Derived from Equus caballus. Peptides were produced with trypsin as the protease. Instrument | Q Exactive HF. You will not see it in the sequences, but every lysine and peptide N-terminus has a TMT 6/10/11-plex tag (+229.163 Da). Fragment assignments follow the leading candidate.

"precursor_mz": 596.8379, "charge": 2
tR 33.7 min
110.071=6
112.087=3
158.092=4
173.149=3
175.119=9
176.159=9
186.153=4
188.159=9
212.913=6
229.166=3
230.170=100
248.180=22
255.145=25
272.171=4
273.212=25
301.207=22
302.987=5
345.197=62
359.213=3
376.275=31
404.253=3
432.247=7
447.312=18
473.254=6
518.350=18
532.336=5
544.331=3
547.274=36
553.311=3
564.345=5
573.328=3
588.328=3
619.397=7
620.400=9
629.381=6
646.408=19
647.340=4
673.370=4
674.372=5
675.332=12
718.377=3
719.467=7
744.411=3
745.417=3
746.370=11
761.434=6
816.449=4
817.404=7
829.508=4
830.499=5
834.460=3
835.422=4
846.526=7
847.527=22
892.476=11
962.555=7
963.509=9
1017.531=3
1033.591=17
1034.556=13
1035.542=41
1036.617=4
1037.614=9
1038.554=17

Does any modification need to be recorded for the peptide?
No reportable modification.

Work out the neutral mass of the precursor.
1191.661 Da, from (m/z − 1.00728) × 2.

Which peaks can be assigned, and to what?
m/z 376.275: y1
m/z 447.312: y2
m/z 518.350: y3
m/z 646.408: y4
m/z 761.434: y5
m/z 892.476: y6
m/z 301.207: b1
m/z 432.247: b2
m/z 547.274: b3
m/z 675.332: b4
m/z 746.370: b5
m/z 817.404: b6
m/z 629.381: y4-NH3
m/z 744.411: y5-NH3
m/z 273.212: a1
m/z 404.253: a2
m/z 647.340: a4
m/z 718.377: a5
m/z 588.328: precursor-NH3²⁺
m/z 230.170: whole tag

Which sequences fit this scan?
AMDQAAK
Confidence in the match: 0.99
Alternatives: nothing close